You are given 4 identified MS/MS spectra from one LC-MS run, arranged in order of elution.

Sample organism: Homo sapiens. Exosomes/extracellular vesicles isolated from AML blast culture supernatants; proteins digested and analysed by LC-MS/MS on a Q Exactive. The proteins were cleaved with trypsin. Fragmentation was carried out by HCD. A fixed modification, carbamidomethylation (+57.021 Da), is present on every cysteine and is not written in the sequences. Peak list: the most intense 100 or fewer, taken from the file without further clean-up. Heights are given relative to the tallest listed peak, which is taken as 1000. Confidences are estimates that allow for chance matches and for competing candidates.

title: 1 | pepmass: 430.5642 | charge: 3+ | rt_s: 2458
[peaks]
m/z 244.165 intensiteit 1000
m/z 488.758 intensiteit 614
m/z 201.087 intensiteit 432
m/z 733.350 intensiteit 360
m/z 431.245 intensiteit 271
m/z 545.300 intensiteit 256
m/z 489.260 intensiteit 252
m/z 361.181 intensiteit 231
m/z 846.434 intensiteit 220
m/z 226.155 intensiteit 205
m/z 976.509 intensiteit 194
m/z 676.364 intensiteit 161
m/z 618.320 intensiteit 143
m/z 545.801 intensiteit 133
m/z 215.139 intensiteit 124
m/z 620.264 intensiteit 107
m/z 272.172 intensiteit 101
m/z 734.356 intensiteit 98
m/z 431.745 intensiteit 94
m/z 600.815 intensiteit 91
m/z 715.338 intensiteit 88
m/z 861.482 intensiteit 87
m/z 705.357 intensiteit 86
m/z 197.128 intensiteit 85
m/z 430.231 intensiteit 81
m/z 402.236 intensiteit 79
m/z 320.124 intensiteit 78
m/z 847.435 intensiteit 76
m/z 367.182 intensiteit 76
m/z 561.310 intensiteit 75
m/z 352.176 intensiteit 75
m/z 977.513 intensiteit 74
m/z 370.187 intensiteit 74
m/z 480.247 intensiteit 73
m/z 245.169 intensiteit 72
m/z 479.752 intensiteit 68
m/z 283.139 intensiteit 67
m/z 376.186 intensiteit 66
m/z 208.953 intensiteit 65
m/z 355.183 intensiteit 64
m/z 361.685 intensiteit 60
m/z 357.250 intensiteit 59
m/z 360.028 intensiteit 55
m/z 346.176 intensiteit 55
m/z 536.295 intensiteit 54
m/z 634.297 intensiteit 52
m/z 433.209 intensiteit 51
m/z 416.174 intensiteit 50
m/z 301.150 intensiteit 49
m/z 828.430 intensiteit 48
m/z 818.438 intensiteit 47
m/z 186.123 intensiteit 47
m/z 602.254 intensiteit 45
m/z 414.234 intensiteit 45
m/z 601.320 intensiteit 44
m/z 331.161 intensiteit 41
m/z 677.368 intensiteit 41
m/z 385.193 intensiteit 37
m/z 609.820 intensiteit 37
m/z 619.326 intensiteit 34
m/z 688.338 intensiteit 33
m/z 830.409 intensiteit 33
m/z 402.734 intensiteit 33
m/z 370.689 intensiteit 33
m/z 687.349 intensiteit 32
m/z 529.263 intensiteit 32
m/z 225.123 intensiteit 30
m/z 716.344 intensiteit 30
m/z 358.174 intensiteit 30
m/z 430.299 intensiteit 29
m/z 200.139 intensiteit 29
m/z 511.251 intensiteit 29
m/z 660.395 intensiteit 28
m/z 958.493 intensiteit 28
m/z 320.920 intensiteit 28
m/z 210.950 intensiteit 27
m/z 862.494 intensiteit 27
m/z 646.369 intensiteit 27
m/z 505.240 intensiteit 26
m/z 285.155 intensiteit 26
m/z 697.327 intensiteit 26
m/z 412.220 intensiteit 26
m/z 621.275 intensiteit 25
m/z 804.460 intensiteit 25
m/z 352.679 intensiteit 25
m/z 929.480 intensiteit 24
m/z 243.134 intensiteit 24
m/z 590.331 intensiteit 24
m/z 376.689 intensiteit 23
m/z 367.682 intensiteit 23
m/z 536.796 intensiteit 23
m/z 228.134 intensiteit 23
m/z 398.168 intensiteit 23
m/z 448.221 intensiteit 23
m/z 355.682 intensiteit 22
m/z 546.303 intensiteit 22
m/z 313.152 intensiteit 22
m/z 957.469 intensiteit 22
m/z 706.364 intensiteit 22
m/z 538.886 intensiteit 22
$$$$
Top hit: AELN[Deamidated]GKDGFIPK [almost certain]
Calculated mass: 1288.6663 Da
Mass error: +3.4 ppm
Organism: Homo sapiens
Observed mass: 1288.671 Da
Fragment assignments:
y2	244.165
y3	357.250
y6	676.364
y7	804.460
y8	861.482
y9	976.509
y9++	488.758
y10++	545.300
y11++	609.820
b2	201.087
y2-H2O	226.155
y9-H2O	958.493
y9-H2O++	479.752
y9-NH3++	480.247
y10-H2O++	536.295
y11-H2O++	600.815
internal GK	186.123
internal EL-CO	215.139
internal EL-H2O	225.123
internal EL	243.134
internal N[Deamidated]GK	301.150
internal DGF	320.124
internal GKDG	358.174
internal LN[Deamidated]GK	414.234
internal N[Deamidated]GKD	416.174
internal DGFI	433.209
internal KDGF	448.221
y2 13C	245.169
y9++ 13C	489.260
y10-H2O++ 13C	536.796
y10++ 13C	545.801
y10++ 13C2	546.303
y11-H2O++ 13C	601.320
y6 13C	677.368
y9 13C	977.513

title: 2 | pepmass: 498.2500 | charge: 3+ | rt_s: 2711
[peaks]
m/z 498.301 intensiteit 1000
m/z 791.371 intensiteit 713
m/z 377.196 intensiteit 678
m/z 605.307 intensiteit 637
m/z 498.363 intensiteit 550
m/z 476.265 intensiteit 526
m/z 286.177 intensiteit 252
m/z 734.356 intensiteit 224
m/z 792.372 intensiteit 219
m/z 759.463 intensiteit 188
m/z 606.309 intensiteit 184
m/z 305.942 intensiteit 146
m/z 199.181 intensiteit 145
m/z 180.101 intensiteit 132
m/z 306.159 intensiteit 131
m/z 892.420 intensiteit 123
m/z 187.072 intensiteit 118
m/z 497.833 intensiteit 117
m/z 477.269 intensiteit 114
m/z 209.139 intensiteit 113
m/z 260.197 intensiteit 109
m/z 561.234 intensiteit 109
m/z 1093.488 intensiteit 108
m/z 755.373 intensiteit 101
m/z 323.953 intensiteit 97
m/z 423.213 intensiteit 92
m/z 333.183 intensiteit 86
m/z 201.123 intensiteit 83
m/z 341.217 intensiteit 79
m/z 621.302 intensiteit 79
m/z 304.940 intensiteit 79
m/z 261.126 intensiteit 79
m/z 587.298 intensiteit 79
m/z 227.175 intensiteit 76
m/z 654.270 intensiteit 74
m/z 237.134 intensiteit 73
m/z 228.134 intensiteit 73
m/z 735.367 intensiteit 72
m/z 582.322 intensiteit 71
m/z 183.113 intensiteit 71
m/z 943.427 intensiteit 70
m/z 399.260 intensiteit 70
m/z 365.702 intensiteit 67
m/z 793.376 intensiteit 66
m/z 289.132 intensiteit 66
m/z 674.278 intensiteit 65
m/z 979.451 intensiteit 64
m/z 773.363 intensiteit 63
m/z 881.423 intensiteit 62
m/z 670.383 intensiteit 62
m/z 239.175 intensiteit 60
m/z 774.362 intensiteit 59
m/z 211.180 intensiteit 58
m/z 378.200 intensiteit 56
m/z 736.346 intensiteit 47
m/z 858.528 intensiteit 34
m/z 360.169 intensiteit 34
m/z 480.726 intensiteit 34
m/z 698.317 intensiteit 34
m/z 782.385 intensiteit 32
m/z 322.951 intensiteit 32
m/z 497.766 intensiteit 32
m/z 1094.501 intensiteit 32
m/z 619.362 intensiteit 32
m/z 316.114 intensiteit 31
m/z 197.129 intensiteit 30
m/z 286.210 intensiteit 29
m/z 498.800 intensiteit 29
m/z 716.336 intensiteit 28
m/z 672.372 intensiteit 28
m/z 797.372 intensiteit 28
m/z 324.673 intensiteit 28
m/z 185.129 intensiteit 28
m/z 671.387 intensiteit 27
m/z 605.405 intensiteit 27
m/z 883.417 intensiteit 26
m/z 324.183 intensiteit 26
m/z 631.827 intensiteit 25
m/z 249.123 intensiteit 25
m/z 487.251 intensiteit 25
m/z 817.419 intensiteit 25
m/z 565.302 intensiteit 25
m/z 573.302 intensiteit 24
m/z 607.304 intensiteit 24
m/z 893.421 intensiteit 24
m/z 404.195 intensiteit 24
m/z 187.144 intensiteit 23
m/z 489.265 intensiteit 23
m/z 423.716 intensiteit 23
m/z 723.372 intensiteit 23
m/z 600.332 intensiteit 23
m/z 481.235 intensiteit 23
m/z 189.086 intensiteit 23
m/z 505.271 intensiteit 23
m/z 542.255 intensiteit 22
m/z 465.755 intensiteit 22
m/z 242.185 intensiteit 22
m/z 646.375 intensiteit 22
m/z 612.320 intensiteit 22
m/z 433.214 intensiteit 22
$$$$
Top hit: TALINSTGEEVAMR at M+1 [highly likely] / TALIN[Deamidated]STGEEVAMR [less likely]
Calculated mass: 1490.7399 Da
Organism: Homo sapiens
Observed mass: 1491.728 Da (M+1 peak)
Fragment assignments for the first candidate:
y2	306.159
y3	377.196
y4	476.265
y5	605.307
y6	734.356
y7	791.371
y8	892.420
y9	979.451
y10	1093.488
b3	286.177
b4	399.260
b6	600.332
y2-NH3	289.132
y3-NH3	360.169
y5-H2O	587.298
y6-H2O	716.336
y7-H2O	773.363
b6-H2O	582.322
internal AL	185.129
internal GE	187.072
internal ST	189.086
internal LI-CO	199.181
internal LI	227.175
internal IN	228.134
internal GEE	316.114
internal LIN	341.217
y3 13C	378.200
y4 13C	477.269
y5 13C	606.309
y7-H2O 13C	774.362
y7 13C	792.372
y7 13C2	793.376
y8 13C	893.421
y10 13C	1094.501

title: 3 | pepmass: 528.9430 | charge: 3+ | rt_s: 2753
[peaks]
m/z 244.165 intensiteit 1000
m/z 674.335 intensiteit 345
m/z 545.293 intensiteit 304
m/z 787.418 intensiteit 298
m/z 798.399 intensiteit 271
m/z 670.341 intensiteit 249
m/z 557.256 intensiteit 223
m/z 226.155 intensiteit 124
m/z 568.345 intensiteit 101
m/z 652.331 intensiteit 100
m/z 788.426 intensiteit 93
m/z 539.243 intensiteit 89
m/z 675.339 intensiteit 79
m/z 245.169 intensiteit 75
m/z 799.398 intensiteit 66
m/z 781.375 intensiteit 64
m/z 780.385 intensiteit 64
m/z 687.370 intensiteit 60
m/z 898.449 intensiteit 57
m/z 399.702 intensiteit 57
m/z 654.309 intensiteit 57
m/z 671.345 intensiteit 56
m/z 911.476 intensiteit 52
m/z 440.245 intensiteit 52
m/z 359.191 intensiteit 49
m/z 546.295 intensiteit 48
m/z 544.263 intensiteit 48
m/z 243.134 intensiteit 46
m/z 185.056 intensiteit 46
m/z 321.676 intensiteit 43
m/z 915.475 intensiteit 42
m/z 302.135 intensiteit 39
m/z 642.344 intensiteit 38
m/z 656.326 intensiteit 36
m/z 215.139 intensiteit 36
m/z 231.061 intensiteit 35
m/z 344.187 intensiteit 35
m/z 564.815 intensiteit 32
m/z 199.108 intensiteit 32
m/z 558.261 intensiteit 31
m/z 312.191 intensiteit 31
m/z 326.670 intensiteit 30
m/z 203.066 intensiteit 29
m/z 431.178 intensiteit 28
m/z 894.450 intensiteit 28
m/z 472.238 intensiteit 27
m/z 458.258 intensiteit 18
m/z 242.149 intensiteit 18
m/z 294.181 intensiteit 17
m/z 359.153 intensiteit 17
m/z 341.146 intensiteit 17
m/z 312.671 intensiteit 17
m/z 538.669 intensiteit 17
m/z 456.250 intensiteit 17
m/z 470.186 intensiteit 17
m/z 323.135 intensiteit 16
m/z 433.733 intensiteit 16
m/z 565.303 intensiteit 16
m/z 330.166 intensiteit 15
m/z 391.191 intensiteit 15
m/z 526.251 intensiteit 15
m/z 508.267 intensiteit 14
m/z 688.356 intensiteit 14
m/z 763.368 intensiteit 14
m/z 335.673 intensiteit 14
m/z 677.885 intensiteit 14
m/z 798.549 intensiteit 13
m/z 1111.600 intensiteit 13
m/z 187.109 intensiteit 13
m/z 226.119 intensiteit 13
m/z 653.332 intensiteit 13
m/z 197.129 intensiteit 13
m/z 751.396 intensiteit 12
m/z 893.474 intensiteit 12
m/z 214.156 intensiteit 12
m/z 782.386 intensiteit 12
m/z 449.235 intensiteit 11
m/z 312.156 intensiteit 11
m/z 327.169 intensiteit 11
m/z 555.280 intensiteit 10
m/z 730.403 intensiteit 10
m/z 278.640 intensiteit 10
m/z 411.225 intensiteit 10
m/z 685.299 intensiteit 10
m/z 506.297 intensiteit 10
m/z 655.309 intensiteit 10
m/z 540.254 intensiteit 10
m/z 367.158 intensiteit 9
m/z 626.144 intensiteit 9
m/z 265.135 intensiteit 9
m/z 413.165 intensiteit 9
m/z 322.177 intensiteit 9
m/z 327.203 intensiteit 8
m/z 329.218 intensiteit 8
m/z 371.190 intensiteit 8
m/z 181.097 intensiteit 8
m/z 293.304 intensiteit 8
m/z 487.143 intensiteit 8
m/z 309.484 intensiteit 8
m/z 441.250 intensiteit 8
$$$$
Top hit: DDKPTLQLESVDPK [almost certain]
Calculated mass: 1583.8043 Da
Mass error: +1.8 ppm
Organism: Homo sapiens
Observed mass: 1583.807 Da
Fragment assignments:
y2	244.165
y3	359.191
y4	458.258
y5	545.293
y6	674.335
y7	787.418
y8	915.475
y10++	565.303
y12++	677.885
b2	231.061
b3	359.153
b5	557.256
b6	670.341
b6++	335.673
b7	798.399
b7++	399.702
b8	911.476
b8++	456.250
y2-H2O	226.155
y4-H2O	440.245
y6-H2O	656.326
y8-NH3	898.449
y8-H2O++	449.235
y10-H2O	1111.600
b3-H2O	341.146
b5-H2O	539.243
b6-H2O	652.331
b6-H2O++	326.670
b7-H2O	780.385
b7-NH3	781.375
b7-NH3++	391.191
b8-H2O	893.474
b8-NH3	894.450
b10-H2O++	555.280
a2	203.066
a6	642.344
internal PT-H2O	181.097
internal SV	187.109
internal TL-H2O	197.129
internal PT	199.108
internal LQ-CO	214.156
internal TL	215.139
internal LQ	242.149
internal LE	243.134
internal PTL-H2O	294.181
internal SVD	302.135
internal VDP	312.156
internal PTL	312.191
internal KPT	327.203
internal LES	330.166
internal QLE	371.190
internal ESVD	431.178
y2 13C	245.169
b6-H2O++ 13C	327.169
y4-H2O 13C	441.250
y5 13C	546.295
b5 13C	558.261
b6-H2O 13C	653.332
b6 13C	671.345
y6 13C	675.339
y7 13C	788.426
b7 13C	799.398

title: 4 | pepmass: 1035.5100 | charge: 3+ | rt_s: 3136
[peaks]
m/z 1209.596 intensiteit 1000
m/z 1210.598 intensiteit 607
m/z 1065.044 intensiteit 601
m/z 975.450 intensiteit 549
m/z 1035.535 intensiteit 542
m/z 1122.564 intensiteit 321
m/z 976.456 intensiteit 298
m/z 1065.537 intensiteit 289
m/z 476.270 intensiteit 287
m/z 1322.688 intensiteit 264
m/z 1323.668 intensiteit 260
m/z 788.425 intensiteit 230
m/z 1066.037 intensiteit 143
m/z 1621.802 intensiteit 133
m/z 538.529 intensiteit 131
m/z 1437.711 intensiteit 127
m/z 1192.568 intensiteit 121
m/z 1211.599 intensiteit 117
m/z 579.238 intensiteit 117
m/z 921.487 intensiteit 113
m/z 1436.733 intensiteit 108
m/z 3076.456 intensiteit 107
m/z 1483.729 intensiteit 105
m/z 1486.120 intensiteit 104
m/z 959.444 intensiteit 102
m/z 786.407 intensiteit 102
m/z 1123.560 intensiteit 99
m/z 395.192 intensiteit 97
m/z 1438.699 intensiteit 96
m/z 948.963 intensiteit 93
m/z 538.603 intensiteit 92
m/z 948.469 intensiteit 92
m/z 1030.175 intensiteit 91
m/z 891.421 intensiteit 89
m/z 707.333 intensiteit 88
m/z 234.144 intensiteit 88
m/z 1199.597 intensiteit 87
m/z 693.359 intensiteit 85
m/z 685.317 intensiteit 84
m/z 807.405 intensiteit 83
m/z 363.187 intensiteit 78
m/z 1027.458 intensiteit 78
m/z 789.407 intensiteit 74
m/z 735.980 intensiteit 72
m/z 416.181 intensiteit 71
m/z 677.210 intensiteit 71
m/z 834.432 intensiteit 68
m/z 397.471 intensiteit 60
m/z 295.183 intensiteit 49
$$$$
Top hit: TGQEYKPGNPPAEIGQNISSNSSASILESK at M+1 [highly likely]
Calculated mass: 3102.5106 Da
Organism: Homo sapiens
Observed mass: 3103.508 Da (M+1 peak)
Fragment assignments:
y2	234.144
y3	363.187
y4	476.270
y5++	295.183
y9	921.487
y11	1122.564
y12	1209.596
y13	1322.688
y14	1436.733
y16	1621.802
y21++	1065.044
b4	416.181
b5	579.238
b6	707.333
b9	975.450
b13++	685.317
b17++	891.421
y12-NH3	1192.568
internal PPAE	395.192
b9 13C	976.456
y21++ 13C	1065.537
y21++ 13C2	1066.037
y11 13C	1123.560
y12 13C	1210.598
y12 13C2	1211.599